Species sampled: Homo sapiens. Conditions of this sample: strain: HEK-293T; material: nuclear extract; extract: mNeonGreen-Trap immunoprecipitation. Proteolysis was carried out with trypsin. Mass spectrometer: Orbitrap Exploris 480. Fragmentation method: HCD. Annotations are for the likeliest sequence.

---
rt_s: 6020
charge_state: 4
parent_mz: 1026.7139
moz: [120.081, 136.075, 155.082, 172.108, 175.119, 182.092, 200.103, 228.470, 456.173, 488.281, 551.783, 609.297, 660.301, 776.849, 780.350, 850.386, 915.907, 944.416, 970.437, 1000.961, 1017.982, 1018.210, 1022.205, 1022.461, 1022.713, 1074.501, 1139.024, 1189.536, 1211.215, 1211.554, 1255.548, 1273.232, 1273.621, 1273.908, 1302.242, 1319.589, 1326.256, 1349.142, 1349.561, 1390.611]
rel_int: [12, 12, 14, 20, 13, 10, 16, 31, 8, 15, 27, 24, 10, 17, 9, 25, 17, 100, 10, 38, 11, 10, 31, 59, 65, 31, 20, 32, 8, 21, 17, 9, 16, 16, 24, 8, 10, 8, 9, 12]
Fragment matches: 944.42: y16++ | 1022.71: prec-NH3++++ isotope | 1022.46: prec-NH3++++ | 1000.96: y17++ | 1189.54: y20++ | 1074.50: y18++ | 1022.21: prec-H2O++++ | 551.78: y9++ | 850.39: y14++ | 1302.24: y35+++ | 609.30: y10++ | 1211.55: y32+++ isotope | 1139.02: y19++ | 172.11: a2 | 776.85: y13++ | 915.91: y15++ | 200.10: b2 | 488.28: y4 | 175.12: y1 | 120.08: imm. F | 136.08: imm. Y | 1390.61: b14-NH3 | 660.30: b13-NH3++ | 182.09: b2-H2O | 1273.23: y34+++ | 1319.59: b13-NH3 | 456.17: b5-NH3 | 1211.22: y32+++
Peptide candidates:
- QASGEASSLRDYAASTMTEFLGMFGYDDQNTRDELAR - 90%
Explained intensity: 81%
Bonds covered: 15 of 36
Protein: Zinc finger protein castor homolog 1 (CASZ1, Q86V15)
Position in protein: 166-202
Organism: Homo sapiens
Precursor neutral mass: 4102.826 Da
Order taken from the database: Q1-A2, G4-E5, A6-M17, G25-D27, Q29-D33, E34-A36